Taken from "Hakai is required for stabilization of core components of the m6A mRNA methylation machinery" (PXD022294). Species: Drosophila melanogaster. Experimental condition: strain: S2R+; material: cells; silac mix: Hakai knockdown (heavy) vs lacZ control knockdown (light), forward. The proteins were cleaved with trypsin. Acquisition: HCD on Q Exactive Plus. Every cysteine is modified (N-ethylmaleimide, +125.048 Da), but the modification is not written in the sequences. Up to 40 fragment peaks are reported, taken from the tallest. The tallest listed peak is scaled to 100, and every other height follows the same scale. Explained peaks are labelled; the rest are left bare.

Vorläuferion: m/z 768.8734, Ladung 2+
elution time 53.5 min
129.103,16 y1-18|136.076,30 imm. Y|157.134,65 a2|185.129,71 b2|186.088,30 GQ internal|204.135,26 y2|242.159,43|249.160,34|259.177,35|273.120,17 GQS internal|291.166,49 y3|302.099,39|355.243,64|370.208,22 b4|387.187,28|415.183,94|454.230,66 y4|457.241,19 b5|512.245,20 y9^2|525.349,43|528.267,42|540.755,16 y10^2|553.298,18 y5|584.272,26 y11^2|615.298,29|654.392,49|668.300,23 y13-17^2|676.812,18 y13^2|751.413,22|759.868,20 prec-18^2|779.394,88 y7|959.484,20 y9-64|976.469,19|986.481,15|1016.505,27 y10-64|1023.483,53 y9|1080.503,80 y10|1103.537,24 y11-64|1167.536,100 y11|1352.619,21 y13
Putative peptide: ALGQSGPM(+15.99)PEVYSGK [near certain, 99%]
Mods: oxidation on M8; Theoretical neutral mass: 1535.7290 Da; Mass error: +2.1 ppm; Matched intensity: 63%; Protein match: RE73310p (CG30493;CG30496;l(2)08492, Q7JRC9); Protein positions: 454-468; Order taken from the database: A1-L2, G3-Q4, P7-M8, P9-E10, G14-K15